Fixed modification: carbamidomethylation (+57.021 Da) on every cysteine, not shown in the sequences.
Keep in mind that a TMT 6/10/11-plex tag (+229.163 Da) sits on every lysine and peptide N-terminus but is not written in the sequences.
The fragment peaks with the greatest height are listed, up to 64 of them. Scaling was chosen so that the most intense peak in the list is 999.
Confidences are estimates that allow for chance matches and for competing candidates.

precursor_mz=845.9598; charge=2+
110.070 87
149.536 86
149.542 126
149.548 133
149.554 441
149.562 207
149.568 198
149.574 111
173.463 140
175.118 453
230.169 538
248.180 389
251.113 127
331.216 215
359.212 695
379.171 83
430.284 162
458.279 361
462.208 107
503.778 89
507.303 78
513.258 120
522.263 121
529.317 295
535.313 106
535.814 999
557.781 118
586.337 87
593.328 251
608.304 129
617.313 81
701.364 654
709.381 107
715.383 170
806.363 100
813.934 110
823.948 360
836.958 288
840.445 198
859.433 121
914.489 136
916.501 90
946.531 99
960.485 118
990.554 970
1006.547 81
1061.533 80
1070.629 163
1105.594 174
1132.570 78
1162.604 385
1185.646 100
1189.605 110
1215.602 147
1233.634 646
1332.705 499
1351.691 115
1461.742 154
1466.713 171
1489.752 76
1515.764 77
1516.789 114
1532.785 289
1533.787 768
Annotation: 175.118 is y1, 990.554 is y10, 1105.594 is y11, 1162.604 is y12, 359.212 is b1, 458.279 is b2, 529.317 is b3, 586.337 is b4, 701.364 is b5, 859.433 is b7, 960.485 is b8, 1061.533 is b9, 1132.570 is b10, 1516.789 is b14, 916.501 is y9-NH3, 1215.602 is b11-H2O, 331.216 is a1, 430.284 is a2, 836.958 is precursor-H2O++, 230.169 is whole tag
Sequence: EVAGDGTTTATVLAR
P(correct): 0.99
Other possibilities: none in contention
Mass error: -2.9 ppm
Matched intensity: 40%
Bonds covered: 10 of 14
Protein match: Mitochondrial heat shock protein 60-like protein (CTHT_0006080, G0RYB3)
Residues: 109-123
Organism: Chaetomium thermophilum
Observed mass: 1689.905 Da
Cleavage: one end was not made by the enzyme

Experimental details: Taxonomy: Thermochaetoides thermophila. The sample: strain: CGMCC 3.17990; material: mycelium; medium: CCM medium; time: 3 days growth; temperature: 30, 50 and 55 °C mixed in one TMT set; fraction: 10. For digestion, trypsin was used. Which instrument and fragmentation? Q Exactive Plus and HCD.